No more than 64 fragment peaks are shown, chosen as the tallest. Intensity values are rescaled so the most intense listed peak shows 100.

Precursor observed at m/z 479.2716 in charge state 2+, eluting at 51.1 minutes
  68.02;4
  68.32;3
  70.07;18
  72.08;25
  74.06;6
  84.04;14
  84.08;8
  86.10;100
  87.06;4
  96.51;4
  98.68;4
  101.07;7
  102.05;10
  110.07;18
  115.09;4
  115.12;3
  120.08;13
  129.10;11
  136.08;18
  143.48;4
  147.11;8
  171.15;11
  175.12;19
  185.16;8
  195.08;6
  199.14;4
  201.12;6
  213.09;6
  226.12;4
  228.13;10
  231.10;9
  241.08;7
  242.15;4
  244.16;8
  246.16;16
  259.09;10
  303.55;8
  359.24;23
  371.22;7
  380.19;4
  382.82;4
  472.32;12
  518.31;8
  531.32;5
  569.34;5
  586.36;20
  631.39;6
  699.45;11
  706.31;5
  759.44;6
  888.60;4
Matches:
  EELNLLAR - secure
Modified residues: none
Chemical formula: C41H72N12O14
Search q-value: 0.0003
Neutral mass: 956.529 Da
Order not fixed by the main ion series: none
Peak annotations:
y1	175.12
y2	246.16
y3	359.24
y4	472.32
y5	586.36
y6	699.45
b2	259.09
y5-NH3	569.34
b2-H2O	241.08
a1	102.05
a2	231.10
internal LN	228.13
imm. E-H2O	84.04
imm. L/I	86.10
imm. N	87.06

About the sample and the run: Sample origin: Bos taurus. Sample conditions: strain: German Holstein; material: kidney cortex and medulla; medium: total mixed ration, 15% crude protein. The proteins underwent trypsin digestion. MS/MS acquired on Q Exactive HF.